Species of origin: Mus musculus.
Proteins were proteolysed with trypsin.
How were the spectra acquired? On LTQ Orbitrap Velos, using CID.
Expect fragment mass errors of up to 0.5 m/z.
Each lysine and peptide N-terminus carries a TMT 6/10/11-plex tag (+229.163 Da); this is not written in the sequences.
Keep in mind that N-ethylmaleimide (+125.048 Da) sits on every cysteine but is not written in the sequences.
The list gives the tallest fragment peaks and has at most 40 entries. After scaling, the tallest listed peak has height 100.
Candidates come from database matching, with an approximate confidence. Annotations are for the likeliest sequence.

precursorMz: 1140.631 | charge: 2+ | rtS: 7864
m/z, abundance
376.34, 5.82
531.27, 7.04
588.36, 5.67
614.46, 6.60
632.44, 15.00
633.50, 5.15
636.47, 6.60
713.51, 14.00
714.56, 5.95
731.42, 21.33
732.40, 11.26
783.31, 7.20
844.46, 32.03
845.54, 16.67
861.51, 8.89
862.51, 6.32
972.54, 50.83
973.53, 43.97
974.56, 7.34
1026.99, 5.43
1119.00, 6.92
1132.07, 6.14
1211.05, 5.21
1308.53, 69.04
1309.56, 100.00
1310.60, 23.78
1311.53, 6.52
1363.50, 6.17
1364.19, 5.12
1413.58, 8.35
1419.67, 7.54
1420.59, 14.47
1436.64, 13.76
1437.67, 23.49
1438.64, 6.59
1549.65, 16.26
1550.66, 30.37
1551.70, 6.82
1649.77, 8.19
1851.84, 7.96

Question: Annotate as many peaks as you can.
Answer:
376.34,y1
531.27,b3
614.46,b4-H2O
632.44,b4
633.50,b4 M+1
636.47,y3
713.51,b5-H2O
714.56,b5-H2O M+1
731.42,b5
732.40,b5 M+1
783.31,y4
844.46,b6
845.54,b6 M+1
972.54,b7
1308.53,y8
1419.67,y9-NH3
1436.64,y9
1549.65,y10

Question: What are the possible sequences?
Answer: SITTVLQPCSLFMEK
P(correct): 99%
Other contenders: none

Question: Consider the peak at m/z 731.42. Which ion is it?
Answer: The peak at m/z 731.42 is assigned to b5, which represents the first 5 residues (SITTV), charge 1+.

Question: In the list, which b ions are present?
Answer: b3, b4, b5, b6 and b7.